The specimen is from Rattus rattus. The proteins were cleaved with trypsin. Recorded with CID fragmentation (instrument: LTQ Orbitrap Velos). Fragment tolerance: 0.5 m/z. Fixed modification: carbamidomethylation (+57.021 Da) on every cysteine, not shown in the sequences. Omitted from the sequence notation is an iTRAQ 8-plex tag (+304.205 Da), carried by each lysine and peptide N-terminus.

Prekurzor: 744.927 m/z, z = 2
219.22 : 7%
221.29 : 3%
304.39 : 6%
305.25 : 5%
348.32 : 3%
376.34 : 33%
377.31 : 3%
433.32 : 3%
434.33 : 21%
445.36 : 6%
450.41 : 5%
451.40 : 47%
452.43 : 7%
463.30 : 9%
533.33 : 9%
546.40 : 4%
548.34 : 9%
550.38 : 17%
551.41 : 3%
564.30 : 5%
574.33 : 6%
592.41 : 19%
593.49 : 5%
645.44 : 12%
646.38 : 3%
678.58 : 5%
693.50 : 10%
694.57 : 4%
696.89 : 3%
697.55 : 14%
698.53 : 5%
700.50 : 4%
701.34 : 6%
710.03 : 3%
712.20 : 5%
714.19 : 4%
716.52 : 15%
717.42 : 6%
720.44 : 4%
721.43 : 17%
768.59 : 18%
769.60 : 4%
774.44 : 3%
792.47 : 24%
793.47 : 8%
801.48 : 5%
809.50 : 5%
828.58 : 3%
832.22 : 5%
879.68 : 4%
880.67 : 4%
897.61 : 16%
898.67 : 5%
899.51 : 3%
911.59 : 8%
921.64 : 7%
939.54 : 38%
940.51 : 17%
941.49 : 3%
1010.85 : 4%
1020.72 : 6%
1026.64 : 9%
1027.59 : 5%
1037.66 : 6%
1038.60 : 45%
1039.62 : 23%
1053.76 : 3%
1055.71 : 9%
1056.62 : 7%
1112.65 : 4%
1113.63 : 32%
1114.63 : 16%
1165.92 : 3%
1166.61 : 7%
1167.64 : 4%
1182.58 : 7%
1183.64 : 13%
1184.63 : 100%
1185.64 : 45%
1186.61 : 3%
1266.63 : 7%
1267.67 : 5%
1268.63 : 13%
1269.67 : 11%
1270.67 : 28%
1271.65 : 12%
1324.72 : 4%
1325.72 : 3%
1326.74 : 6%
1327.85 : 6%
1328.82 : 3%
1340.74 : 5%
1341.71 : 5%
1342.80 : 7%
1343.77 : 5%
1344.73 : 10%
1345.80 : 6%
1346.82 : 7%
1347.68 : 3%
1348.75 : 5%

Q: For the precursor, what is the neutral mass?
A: Mass (neutral) 1487.839 Da, computed as (m/z − 1.00728) × 2.

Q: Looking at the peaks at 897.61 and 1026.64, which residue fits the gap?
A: A difference of 129.03 is observed; it matches glutamate (E), residue mass 129.04.

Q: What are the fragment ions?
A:
y1 451.40
y2 550.38
y3 697.55
y4 768.59
y5 897.61
y6 1026.64
y7 1113.63
b1 376.34
b2 463.30
b3 592.41
b4 721.43
b5 792.47
b6 939.54
b7 1038.60
y1-NH3 434.33
y5-H2O 879.68
y5-NH3 880.67
y7-H2O++ 548.34
b2-H2O 445.36
b3-H2O 574.33
b5-H2O 774.44
a1 348.32
a6 911.59
b1 M+1 377.31
y1 M+1 452.43
y2 M+1 551.41
b3 M+1 593.49
y3 M+1 698.53
y4 M+1 769.60
b5 M+1 793.47
y5 M+1 898.67
b6 M+1 940.51
y6 M+1 1027.59
b7 M+1 1039.62
y7 M+1 1114.63

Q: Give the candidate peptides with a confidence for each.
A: ASEEAFVK (99%)

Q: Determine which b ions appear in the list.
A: b1, b2, b3, b4, b5, b6 and b7.